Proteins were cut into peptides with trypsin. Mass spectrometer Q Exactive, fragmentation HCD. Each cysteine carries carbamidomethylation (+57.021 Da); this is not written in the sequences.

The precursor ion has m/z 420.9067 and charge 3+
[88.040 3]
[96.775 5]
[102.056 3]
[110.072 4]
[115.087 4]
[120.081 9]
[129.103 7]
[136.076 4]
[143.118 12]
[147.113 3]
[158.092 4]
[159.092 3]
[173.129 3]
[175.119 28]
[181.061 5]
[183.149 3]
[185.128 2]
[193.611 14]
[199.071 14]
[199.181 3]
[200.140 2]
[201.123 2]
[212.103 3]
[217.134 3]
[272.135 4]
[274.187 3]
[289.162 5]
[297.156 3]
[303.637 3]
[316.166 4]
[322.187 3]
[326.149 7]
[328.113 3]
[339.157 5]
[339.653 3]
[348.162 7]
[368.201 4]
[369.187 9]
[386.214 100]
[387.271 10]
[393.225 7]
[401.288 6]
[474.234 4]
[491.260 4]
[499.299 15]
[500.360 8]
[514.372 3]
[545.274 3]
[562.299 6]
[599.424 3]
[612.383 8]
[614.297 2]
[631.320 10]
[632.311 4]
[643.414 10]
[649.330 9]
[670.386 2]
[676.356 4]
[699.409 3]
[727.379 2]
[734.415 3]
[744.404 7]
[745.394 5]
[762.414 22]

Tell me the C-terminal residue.
Arginine (R).

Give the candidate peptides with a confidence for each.
* KTFNASLIPNR: 99%

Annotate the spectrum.
386.214,y3
175.119,y1
762.414,b7
499.299,y4
193.611,y3++
631.320,b6-H2O
120.081,immonium F
369.187,y3-NH3
649.330,b6
612.383,y5
744.404,b7-H2O
562.299,b5
745.394,b7-NH3
289.162,y2
316.166,b6-H2O++
368.201,y3-H2O
474.234,b4-NH3
158.092,y1-NH3
272.135,y2-NH3
491.260,b4
545.274,b5-NH3
699.409,y6
734.415,a7
212.103,int. PN
173.129,int. SL-CO
201.123,int. SL

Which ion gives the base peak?
The ion observed at m/z 386.214 is y3. It represents the last 3 residues (PNR), charge 1+.